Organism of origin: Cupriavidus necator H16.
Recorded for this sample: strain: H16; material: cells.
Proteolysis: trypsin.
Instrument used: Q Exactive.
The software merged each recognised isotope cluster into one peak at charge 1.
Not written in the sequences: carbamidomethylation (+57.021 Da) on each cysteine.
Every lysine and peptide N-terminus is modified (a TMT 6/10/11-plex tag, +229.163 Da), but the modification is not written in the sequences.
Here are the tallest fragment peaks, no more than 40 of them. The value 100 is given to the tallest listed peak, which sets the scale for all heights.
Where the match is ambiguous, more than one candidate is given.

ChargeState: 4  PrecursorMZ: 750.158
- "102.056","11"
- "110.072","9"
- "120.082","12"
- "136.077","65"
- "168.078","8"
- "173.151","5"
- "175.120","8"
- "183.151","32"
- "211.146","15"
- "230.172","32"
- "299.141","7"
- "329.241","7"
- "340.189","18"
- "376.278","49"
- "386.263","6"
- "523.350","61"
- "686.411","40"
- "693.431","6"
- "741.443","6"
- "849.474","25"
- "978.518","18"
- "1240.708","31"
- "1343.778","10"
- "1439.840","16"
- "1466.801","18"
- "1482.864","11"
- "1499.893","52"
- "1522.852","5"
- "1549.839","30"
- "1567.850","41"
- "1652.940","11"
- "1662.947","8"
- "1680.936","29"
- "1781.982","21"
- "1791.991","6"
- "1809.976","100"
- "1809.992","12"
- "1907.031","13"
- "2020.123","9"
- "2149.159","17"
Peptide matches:
* VGHIGLYRDPETLEPIEYYFK 99%
PTMs: only the fixed ones
Elemental formula: C136[13C]8H215N29[15N]2O38
Intensity explained: 83%
Backbone bonds with an ion: 14 of 20
Organism: Cupriavidus necator
Measured neutral mass: 2996.603 Da
Interpreted peaks: 102.056 [E immonium]; 110.072 [H immonium]; 120.082 [F immonium]; 136.077 [Y immonium]; 183.151 [internal PI-28]; 211.146 [internal PI]; 230.172 [cleaved tag]; 329.241 [b1]; 340.189 [internal LEP]; 376.278 [y1]; 386.263 [b2]; 523.350 [y2]; 686.411 [y3]; 693.431 [b5]; 849.474 [y4]; 978.518 [y5]; 1240.708 [b9]; 1466.801 [b11]; 1549.839 [b12-18]; 1567.850 [b12]; 1652.940 [a13]; 1680.936 [b13]; 1781.982 [a14]; 1809.976 [b14]; 1907.031 [b15]; 2020.123 [b16]; 2149.159 [b17]